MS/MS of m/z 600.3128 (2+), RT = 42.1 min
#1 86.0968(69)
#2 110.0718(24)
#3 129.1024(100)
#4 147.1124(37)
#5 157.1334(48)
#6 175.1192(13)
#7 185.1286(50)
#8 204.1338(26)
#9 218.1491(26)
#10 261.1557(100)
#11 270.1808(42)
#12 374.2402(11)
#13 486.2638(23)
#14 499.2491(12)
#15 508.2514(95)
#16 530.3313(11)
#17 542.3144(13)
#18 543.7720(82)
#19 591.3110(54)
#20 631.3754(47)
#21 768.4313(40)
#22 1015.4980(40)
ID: LASC[+57.0215]HTGVIGGK
Est. probability: 99%
Mods: carbamidomethylation on C4
Elemental formula: C50H86N16O16S
Cleavages seen: 9 of 11
Source protein: Metal-binding protein (PP_2203, Q88KT6)
Observed mass: 1198.611 Da
Order not fixed by the main ion series: S3-C4, G7-V8
Annotated peaks: 147.1124 = y1, 204.1338 = y2, 261.1557 = y3, 374.2402 = y4, 530.3313 = y6, 631.3754 = y7, 768.4313 = y8, 1015.4980 = y10, 508.2514 = y10++, 543.7720 = y11++, 185.1286 = b2, 129.1024 = y1-H2O, 499.2491 = y10-H2O++, 157.1334 = a2, 591.3110 = parent-H2O++, 270.1808 = internal GVI, 86.0968 = Imm-L/I, 110.0718 = Imm-H

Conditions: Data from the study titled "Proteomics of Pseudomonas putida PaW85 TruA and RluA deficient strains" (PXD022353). The sample derives from Pseudomonas putida KT2440. Sample conditions: strain: PaW85 (KT2440 isogenic); material: whole cells; genotype: truA deletion; medium: M9 glucose + casamino acids; time: mid-log phase. Enzyme used for proteolysis: trypsin. Source instrument: LTQ Orbitrap XL.